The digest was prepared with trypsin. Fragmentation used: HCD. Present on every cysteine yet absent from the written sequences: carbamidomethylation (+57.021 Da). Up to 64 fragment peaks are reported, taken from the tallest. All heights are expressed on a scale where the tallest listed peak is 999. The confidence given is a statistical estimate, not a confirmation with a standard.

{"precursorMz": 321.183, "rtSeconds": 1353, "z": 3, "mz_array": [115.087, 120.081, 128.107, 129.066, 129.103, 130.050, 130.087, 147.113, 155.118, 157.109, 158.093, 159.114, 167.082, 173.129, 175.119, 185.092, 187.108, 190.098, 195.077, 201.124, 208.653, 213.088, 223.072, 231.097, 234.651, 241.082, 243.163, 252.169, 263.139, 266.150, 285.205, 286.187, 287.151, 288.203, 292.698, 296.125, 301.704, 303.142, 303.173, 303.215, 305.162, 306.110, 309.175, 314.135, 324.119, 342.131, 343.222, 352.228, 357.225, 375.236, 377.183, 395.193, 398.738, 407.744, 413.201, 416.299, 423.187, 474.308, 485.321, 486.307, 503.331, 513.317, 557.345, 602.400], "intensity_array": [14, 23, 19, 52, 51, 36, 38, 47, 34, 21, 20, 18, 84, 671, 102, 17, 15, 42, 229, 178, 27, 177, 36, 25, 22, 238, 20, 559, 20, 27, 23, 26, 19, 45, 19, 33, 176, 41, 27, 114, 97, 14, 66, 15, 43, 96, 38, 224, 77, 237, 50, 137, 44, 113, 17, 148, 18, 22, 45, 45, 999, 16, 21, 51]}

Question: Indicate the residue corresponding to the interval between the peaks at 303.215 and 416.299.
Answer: Spacing 113.084 -> leucine or isoleucine (L/I), residue mass 113.084.

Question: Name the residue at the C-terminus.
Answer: Lysine, written K.

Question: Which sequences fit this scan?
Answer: EETVSLRK, 99%

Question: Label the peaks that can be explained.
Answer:
y4 503.33
internal TV-CO 173.13
y4 2+ 252.17
b2-H2O 241.08
y6 2+ 352.23
internal TV 201.12
y5 2+ 301.70
y3 416.30
y2 303.22
y7-H2O 2+ 407.74
b3-H2O 342.13
internal SLR 357.23
y1-H2O 129.10
y5 602.40
y1 147.11
y4-H2O 485.32
y4-NH3 486.31
y6-H2O 2+ 343.22
y1-NH3 130.09
y3 2+ 208.65
y2-NH3 286.19
a2 231.10
y2-H2O 285.21
y4-H2O 2+ 243.16
y5-H2O 2+ 292.70
internal VS-CO 159.11
internal VS 187.11

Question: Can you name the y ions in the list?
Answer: y1, y2, y3, y4, y5 and y6.